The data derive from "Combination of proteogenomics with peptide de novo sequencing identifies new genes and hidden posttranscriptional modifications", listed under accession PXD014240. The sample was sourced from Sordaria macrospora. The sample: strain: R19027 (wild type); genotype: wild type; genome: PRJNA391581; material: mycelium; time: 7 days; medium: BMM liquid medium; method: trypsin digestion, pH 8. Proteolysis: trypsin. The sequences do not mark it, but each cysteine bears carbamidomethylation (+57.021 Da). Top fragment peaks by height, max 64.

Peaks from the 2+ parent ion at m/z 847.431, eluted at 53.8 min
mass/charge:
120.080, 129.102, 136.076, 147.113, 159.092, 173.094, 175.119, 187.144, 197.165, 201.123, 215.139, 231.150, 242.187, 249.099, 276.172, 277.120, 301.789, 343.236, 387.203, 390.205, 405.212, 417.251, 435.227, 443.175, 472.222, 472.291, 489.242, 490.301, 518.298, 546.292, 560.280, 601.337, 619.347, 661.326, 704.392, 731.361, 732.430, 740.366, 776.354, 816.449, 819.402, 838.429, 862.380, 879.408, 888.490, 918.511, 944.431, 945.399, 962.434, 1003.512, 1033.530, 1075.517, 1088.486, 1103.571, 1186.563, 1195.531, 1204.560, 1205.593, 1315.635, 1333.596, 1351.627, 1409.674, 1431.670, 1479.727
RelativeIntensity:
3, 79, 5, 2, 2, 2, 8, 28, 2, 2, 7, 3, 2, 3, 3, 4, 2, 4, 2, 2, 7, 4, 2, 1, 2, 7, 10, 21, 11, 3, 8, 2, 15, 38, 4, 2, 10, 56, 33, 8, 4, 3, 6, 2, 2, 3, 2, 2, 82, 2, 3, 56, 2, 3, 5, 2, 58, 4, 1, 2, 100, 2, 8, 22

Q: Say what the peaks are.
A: 175.119 is y1 +R, 489.242 is y4 +GQE, 560.280 is y5 +A, 661.326 is y6 +T, 776.354 is y7 +D, 962.434 is y8 +W, 1075.517 is y9 +I, 1204.560 is y10 +E, 1351.627 is y11 +F, 1479.727 is y12 +K, 740.366 is y12 2+, 215.139 is b2 +TI, 343.236 is b3 +K, 490.301 is b4 +F, 619.347 is b5 +E, 732.430 is b6 +I, 918.511 is b7 +W, 1033.530 is b8 +D, 944.431 is y8-H2O, 945.399 is y8-NH3, 731.361 is y12-H2O 2+, 472.291 is b4-H2O, 601.337 is b5-H2O, 187.144 is a2, 838.429 is precursor-H2O 2+, 173.094 is TA internal, 242.187 is IK internal, 276.172 is KF internal, 277.120 is FE internal, 387.203 is KFE-H2O internal, 390.205 is FEI internal, 405.212 is KFE internal, 518.298 is IKFE internal, 120.080 is immonium F, 159.092 is immonium W

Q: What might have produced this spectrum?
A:
  TIKFEIWDTAGQER (very high)

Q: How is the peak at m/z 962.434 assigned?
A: The signal at m/z 962.434 corresponds to y8, namely the last 8 residues (WDTAGQER), charge 1+.

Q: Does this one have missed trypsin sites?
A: n = 1; after K3.